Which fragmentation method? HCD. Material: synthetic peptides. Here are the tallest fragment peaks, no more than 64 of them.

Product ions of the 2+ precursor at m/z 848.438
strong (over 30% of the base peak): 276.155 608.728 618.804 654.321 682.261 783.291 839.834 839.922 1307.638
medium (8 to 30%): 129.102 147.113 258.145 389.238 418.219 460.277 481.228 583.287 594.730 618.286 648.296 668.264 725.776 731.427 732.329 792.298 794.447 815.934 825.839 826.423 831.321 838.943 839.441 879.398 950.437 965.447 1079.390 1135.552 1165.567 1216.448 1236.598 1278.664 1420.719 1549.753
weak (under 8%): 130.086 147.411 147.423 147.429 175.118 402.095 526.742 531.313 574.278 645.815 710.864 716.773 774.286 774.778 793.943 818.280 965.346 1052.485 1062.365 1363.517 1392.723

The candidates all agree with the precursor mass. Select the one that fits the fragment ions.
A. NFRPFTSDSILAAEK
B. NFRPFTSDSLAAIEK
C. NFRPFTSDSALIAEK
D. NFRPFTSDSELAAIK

B. Matched b and y ions per candidate: 14 for A, 20 for B, 14 for C and 8 for D.

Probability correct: 98%
Assignments:
129.102  y_1-H2O
130.086  y_1-NH3
147.113  y_1
258.145  y_2-H2O
276.155  y_2
389.238  y_3
418.219  b_3
460.277  y_4
526.742  b_9²⁺
531.313  y_5
574.278  b_10-H2O²⁺
583.287  b_10²⁺
618.804  b_11²⁺
645.815  b_12-NH3²⁺
654.321  b_12²⁺
710.864  b_13²⁺
731.427  y_7
839.922  parent-NH3²⁺
965.447  b_8
1052.485  b_9
1165.567  b_10
1236.598  b_11
1278.664  y_12
1307.638  b_12
1392.723  a_13
1420.719  b_13
1549.753  b_14